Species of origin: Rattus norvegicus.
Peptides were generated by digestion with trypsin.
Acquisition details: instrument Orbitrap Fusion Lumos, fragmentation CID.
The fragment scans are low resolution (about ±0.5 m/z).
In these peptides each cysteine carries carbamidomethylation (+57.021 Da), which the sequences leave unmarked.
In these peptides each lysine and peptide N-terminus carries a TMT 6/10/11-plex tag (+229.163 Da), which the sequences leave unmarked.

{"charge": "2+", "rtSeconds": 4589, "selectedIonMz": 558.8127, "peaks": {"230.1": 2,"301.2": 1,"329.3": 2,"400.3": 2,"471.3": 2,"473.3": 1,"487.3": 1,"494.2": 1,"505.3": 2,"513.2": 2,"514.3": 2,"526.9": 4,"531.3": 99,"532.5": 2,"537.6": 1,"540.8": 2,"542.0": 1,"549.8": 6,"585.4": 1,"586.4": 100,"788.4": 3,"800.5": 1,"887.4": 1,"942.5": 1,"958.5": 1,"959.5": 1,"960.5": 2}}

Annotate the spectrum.
* 329.3 = b1
* 471.3 = b3
* 513.2 = y5-H2O
* 531.3 = y5
* 532.5 = y5 iso1
* 549.8 = precursor-H2O²⁺
* 586.4 = b4
* 788.4 = y8
* 942.5 = b8

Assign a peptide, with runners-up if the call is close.
VAADPTTGR, 0.99